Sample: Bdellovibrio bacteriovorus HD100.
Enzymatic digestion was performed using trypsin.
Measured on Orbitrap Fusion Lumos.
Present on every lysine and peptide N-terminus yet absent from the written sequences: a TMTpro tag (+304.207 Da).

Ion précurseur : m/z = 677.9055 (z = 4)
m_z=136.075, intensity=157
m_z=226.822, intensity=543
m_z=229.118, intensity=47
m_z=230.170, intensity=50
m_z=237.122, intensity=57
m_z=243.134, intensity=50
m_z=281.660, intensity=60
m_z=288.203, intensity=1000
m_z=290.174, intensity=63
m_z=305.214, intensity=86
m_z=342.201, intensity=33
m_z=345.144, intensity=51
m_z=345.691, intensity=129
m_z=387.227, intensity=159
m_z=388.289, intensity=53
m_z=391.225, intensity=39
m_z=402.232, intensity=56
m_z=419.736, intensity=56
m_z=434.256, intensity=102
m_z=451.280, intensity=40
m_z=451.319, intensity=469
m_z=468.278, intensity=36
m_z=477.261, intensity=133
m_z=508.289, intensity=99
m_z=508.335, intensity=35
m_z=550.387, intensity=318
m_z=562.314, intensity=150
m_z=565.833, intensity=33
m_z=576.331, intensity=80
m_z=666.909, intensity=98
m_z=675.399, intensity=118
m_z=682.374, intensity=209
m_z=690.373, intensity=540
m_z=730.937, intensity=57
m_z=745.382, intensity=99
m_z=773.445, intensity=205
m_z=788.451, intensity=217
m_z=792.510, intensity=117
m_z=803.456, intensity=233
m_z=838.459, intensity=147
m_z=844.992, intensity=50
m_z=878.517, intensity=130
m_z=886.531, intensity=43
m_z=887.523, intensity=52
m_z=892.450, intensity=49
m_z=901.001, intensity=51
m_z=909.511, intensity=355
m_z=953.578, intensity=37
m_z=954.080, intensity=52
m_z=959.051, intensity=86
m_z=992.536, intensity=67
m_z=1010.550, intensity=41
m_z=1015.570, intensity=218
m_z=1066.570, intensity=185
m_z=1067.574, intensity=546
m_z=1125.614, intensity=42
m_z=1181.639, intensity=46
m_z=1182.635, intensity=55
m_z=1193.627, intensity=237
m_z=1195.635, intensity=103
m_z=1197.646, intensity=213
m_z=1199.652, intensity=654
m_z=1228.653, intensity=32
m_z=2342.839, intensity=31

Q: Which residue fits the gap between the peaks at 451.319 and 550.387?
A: Peak-to-peak difference 99.068; matches valine (V), residue mass 99.068.

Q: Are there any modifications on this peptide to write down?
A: No, there is none to report.

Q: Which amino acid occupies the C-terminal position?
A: It is lysine (K).

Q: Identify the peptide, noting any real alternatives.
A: EQQIPKQDIEVIEVK
Certainty: 99%
Close rivals: none found

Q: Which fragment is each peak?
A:
- 305.214: intact tag
- 342.201: internal IEV
- 434.256: b1
- 451.319: y1
- 550.387: y2
- 562.314: b2
- 666.909: b6++
- 690.373: b3
- 730.937: b7++
- 773.445: internal PKQD
- 788.451: b8++
- 792.510: y4
- 803.456: b4
- 844.992: b9++
- 886.531: internal PKQDI
- 901.001: b10-NH3++
- 909.511: b10++
- 953.578: y11++
- 954.080: y11++ M+1
- 959.051: b11++
- 1015.570: internal PKQDIE
Likely interfering peptide: GDVVYLDLR [z=2] - y2 288.203, b2 477.261, b3 576.331, b4 675.399, b5 838.459, y8 992.536, b7 1066.570